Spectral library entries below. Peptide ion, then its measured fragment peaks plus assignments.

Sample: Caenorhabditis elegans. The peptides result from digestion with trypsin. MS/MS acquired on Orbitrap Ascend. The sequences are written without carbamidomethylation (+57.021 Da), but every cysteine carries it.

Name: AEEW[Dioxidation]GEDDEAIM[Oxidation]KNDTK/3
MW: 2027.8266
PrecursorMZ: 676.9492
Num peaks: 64
120.568 8
120.573 7
129.103 6 y1-H2O
143.477 6
147.113 4 y1
155.081 11
158.060 3
159.076 3 int GE-CO
173.071 6
173.092 43 a2
178.053 12
187.072 4 int GE
201.087 47 b2
219.077 4
230.150 3 y2-H2O
248.161 24 y2
286.120 4
312.098 10
313.081 4
330.108 8 int EW[Dioxidation]-H2O
330.130 12 b3
348.120 6 int EW[Dioxidation]
363.188 3 y3
477.231 5 y4
478.281 4
533.267 5 y9(2+)
548.198 4 b4
567.242 3 y14(3+)
590.777 4 y10(2+)
605.327 4 y5
612.383 11
616.296 4 y11-CH4SO(2+)
644.379 4
648.292 17 y11(2+)
664.935 3
670.947 4 precursor-H2O(3+)
688.363 5 y6-CH4SO
709.326 18 y13-CH4SO(2+)
712.813 8 y12(2+)
732.319 3 y13-H2O(2+)
732.818 6 y13-NH3(2+)
741.324 100 y13(2+)
741.410 4
752.365 7 y6
760.315 5
760.817 7
809.357 5
841.355 18 y14-H2O(2+)
850.360 10 y14(2+)
865.449 5 y7
872.482 3 y8-CH4SO
873.874 4
883.381 3
896.866 6
897.367 9
904.455 8
905.873 23 y15-H2O(2+)
914.882 18 y15(2+)
936.485 6 y8
970.396 4 y16-H2O(2+)
1065.522 4 y9
1170.490 3
1234.490 6
1482.654 3
Confidence in the match: fairly high